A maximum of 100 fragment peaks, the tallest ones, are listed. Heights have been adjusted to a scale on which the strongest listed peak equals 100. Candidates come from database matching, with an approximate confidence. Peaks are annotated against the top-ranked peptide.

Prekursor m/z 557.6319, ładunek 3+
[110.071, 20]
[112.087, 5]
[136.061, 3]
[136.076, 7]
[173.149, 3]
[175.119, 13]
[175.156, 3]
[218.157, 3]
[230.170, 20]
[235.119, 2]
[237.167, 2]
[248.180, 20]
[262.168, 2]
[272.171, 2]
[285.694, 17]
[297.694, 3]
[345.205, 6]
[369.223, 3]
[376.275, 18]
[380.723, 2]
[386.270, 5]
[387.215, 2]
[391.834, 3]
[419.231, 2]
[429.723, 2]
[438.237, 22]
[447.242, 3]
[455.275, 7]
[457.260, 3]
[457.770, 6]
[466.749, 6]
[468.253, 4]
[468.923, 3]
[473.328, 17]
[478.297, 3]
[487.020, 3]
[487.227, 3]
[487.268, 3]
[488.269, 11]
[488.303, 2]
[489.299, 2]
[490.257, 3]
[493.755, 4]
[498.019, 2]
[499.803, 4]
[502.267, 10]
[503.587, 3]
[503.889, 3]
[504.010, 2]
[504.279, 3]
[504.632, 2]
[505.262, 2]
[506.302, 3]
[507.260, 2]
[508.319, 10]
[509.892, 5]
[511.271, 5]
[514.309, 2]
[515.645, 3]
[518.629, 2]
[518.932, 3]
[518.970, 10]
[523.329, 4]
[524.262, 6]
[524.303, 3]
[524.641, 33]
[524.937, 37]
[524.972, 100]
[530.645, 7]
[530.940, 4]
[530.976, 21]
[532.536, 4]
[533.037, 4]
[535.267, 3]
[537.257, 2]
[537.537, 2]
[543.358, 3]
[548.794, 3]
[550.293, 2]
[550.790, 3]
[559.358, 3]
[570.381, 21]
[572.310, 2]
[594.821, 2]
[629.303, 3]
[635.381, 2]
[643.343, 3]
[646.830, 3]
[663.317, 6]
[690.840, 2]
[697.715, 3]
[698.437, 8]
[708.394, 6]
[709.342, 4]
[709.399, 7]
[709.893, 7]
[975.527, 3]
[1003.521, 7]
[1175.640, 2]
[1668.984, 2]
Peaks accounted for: {"y1 +K[TMT6plex]": 376.275, "y2 +P": 473.328, "y2++": 237.167, "y3 +P": 570.381, "y3++": 285.694, "y5 +GA": 698.437, "b1 +[TMT6plex]-R": 386.270, "b2 +H": 523.329, "b2++": 262.168, "b6++": 487.227, "b2-NH3": 506.302, "b4-H3PO4++": 345.205, "b5-H3PO4++": 380.723, "b6-H3PO4++": 438.237, "b7-H3PO4++": 466.749, "b8-H3PO4": 1003.521, "b8-H3PO4++": 502.267, "b9-H3PO4++": 550.790, "precursor-H3PO4+++": 524.972, "int. HP": 235.119, "imm. H": 110.071, "imm. R-NH3": 112.087, "tag ion": 230.170}
ID: [TMT6plex]-RHPS[Phospho]ADGAPPK[TMT6plex]
Est. probability: 99%
Explained intensity: 44% | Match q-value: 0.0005 | Protein: Retinoblastoma-binding protein 5 (rbbp5, A0A8M2BFL1) | Residues: 443-453 | Organism: Danio rerio | Neutral mass: 1669.874 Da

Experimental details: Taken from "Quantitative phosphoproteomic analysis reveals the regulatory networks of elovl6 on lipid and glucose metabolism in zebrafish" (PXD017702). The sample derives from Danio rerio. Proteins were digested with trypsin. Fragmentation by HCD; spectra measured on Q Exactive Plus.